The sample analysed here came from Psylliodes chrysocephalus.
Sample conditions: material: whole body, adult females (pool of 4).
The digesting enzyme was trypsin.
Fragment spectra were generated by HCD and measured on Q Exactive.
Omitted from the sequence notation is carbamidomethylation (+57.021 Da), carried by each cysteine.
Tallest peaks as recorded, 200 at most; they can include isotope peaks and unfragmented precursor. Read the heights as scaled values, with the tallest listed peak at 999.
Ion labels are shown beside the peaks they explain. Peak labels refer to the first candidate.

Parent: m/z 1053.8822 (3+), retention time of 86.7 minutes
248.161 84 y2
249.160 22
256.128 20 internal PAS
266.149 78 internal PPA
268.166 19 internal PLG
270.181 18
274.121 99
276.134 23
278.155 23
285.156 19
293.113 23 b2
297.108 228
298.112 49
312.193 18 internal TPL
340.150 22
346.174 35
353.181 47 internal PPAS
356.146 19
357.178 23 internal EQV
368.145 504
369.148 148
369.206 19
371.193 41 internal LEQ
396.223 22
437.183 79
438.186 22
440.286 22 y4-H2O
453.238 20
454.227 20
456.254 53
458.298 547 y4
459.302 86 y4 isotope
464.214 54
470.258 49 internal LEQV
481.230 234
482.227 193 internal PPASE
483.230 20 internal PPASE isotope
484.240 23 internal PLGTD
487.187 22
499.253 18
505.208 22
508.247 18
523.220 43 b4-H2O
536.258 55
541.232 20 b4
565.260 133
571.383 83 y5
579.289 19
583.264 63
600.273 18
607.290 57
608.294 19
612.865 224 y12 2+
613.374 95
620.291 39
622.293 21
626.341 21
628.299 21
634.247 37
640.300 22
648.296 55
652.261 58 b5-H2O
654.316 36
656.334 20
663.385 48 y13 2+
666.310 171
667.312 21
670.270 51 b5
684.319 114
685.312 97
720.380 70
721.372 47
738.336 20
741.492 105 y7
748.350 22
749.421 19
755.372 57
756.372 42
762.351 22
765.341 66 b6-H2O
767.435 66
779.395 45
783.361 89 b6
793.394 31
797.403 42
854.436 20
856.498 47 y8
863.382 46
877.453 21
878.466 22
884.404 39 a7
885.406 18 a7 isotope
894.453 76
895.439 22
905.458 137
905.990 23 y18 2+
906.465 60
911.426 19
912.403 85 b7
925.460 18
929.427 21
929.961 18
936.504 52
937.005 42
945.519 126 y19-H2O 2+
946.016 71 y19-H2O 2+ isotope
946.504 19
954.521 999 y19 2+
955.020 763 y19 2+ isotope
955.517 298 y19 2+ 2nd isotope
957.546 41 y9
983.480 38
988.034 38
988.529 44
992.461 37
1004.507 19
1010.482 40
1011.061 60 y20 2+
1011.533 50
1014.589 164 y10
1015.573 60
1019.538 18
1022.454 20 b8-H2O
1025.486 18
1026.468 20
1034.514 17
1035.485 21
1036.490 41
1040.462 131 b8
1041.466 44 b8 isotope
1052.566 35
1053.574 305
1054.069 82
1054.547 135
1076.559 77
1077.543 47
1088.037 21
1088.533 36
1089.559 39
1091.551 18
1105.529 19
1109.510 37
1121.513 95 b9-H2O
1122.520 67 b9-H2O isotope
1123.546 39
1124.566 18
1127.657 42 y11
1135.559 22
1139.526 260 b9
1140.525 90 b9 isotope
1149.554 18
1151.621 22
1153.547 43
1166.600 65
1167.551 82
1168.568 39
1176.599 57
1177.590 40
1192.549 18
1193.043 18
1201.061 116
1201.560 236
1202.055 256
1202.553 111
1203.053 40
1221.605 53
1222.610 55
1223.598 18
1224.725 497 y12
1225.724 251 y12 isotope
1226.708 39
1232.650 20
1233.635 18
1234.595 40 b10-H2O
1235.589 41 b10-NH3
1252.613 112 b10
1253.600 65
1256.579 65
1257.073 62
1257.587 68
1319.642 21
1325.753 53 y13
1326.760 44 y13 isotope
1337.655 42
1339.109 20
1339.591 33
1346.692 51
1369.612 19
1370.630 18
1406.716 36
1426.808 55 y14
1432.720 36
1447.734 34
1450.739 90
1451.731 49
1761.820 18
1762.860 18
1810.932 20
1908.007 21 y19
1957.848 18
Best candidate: EYFTELEQVLPPASETTPLGTDGLLPLTK [99%]
PTMs: none
Chemical formula: C144H227N31O48
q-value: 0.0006
Source protein: Glucose-methanol-choline oxidoreductase N-terminal domain-containing protein (PSYICH_LOCUS8905, A0A9P0CX51)
Protein positions: 175-203
Organism: Psylliodes chrysocephalus
Order taken from the database: E1-Y2, F3-T4, P12-E15, G23-L24, P26-L27, T28-K29